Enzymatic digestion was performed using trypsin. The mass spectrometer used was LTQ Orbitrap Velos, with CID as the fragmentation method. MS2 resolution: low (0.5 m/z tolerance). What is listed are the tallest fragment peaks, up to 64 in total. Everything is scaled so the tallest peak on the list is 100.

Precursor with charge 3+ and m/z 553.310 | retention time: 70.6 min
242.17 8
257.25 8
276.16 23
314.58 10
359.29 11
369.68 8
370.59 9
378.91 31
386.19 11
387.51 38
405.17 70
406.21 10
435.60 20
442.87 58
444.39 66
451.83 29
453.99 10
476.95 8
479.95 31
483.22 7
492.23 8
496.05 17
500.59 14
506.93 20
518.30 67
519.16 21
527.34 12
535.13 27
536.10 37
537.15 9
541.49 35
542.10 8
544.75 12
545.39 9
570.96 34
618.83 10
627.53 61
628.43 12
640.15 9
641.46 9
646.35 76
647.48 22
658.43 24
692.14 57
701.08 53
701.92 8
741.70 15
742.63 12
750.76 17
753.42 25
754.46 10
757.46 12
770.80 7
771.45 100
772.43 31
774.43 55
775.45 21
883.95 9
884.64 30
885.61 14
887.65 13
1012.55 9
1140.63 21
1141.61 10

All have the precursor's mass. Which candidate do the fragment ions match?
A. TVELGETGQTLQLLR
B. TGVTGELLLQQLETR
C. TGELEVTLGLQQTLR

Choice B (TGVTGELLLQQLETR).

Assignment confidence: 0.99
Peak assignments: 771.45: b8; 646.35: y5; 405.17: y3; 518.30: y4; 444.39: y7^2; 627.53: b12^2; 442.87: b9^2; 692.14: b13^2; 774.43: y6; 701.08: y12^2; 570.96: b11^2; 772.43: b8 isotope; 884.64: b9; 753.42: b8-H2O; 658.43: b7; 276.16: y2; 647.48: y5 isotope; 775.45: y6 isotope; 1140.63: b11; 519.16: y4 isotope; 506.93: b10^2; 750.76: y13^2; 885.61: b9 isotope; 887.65: y7; 527.34: b6-H2O; 386.19: b8^2; 359.29: b4; 1141.61: b11 isotope; 754.46: b8-H2O isotope; 406.21: y3 isotope; 545.39: b6; 1012.55: b10